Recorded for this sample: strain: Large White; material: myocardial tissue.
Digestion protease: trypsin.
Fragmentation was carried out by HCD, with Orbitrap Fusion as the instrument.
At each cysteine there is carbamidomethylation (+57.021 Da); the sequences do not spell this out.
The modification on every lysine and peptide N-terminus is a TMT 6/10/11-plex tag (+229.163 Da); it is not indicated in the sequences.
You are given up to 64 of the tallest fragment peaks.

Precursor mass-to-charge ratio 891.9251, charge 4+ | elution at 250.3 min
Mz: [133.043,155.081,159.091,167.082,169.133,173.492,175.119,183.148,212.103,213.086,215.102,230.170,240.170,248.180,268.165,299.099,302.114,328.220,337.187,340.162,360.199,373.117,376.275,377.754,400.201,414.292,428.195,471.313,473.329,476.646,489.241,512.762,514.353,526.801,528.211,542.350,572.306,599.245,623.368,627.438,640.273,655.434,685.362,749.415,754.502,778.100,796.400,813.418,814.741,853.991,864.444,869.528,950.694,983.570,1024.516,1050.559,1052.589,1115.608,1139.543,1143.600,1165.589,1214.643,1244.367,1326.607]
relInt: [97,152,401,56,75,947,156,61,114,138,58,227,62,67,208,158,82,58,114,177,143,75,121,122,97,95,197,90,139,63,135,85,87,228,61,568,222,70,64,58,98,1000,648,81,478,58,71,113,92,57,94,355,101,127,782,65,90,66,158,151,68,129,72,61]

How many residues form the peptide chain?
Its length is 30 residues.

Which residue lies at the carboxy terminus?
R = arginine.

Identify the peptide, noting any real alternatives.
ALGALVDNCAPGLCPDWEAWDPNQPVENAR - very strong

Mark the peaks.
{"y(1)": 175.12, "y(3)": 360.20, "y(4)": 489.24, "y(6)": 685.36, "y(7)": 813.42, "y(9)": 1024.52, "y(9)++": 512.76, "y(10)": 1139.54, "b(2)": 414.29, "b(3)": 471.31, "b(4)": 542.35, "b(5)": 655.43, "b(6)": 754.50, "b(7)": 869.53, "b(8)": 983.57, "b(9)": 1143.60, "b(10)": 1214.64, "y(7)-NH3": 796.40, "a(4)": 514.35, "a(5)": 627.44, "a(9)": 1115.61, "int(PG)": 155.08, "int(PN)": 212.10, "int(PD)": 213.09, "int(VD)": 215.10, "int(PGL)": 268.17, "int(DW)": 302.11, "int(PNQ)": 340.16, "int(CPD)": 373.12, "int(PGLC)": 428.20, "int(PDWE)": 528.21, "int(PDWEA)": 599.25, "int(PGLCPD)": 640.27, "C(cam) immonium": 133.04, "W immonium": 159.09, "cleaved tag": 230.17}